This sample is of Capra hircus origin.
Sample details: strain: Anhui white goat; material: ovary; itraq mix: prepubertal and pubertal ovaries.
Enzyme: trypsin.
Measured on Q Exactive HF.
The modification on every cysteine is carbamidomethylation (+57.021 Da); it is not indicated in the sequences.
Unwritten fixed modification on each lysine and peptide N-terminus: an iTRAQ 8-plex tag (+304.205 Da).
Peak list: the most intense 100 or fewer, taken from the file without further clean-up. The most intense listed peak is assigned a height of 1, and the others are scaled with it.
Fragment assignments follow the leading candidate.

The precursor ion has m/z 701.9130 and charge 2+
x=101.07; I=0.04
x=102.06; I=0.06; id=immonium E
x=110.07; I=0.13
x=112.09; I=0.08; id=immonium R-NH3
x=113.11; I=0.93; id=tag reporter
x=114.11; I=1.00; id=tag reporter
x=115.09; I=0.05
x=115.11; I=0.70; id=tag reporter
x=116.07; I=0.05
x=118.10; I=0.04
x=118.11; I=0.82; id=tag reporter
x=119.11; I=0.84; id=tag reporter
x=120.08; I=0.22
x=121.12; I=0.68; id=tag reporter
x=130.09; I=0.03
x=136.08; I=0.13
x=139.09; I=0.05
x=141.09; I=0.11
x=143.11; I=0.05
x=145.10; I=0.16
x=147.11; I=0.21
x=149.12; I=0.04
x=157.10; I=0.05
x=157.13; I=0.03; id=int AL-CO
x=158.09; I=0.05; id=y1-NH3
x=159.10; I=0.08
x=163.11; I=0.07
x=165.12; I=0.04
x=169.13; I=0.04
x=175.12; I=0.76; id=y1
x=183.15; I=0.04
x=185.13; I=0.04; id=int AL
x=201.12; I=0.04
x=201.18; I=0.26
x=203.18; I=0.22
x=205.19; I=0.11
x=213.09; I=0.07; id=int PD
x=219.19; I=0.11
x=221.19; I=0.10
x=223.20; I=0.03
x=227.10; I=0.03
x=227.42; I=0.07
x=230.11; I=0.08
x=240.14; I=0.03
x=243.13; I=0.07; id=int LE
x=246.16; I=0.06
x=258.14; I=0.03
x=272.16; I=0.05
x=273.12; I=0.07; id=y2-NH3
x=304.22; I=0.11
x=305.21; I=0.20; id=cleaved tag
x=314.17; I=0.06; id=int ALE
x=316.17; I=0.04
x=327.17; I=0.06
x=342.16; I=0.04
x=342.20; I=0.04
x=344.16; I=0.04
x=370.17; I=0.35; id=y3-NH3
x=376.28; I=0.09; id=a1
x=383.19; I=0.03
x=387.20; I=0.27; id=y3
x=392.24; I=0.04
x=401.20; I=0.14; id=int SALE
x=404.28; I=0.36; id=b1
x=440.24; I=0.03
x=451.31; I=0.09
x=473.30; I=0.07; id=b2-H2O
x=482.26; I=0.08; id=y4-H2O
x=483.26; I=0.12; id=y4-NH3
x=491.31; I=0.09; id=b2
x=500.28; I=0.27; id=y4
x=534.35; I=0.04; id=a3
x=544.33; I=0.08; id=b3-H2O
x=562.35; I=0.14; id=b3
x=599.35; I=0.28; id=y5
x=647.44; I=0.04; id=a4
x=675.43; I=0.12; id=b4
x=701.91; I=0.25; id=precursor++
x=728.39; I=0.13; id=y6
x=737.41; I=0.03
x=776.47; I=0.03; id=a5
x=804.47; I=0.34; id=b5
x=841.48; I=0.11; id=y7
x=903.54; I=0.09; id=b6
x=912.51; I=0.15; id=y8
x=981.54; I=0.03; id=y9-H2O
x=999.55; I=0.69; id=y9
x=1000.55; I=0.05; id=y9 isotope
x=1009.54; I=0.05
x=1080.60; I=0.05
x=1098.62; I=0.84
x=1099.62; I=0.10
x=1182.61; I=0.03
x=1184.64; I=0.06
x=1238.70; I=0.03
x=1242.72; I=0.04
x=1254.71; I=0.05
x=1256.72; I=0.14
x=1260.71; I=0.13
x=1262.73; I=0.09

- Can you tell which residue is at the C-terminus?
  Arginine, i.e. R.

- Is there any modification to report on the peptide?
  No, there is none to report.

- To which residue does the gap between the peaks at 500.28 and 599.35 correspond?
  The step is 99.07; valine (V) has residue mass 99.07 and matches it.

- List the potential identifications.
  #1 VSALEVLPDR (confidence 99%)

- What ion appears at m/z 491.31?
  m/z 491.31 is labelled b2, which refers to the first 2 residues (VS), charge 1+.

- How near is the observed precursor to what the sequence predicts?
  Expected m/z 701.9140; deviation -1.4 ppm.

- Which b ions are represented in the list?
  b1, b2, b3, b4, b5 and b6.

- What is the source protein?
  Spindlin 1 (SPIN1, A0A452FZJ7), residues 108 to 117; the same sequence is also encoded elsewhere (other genes: 1).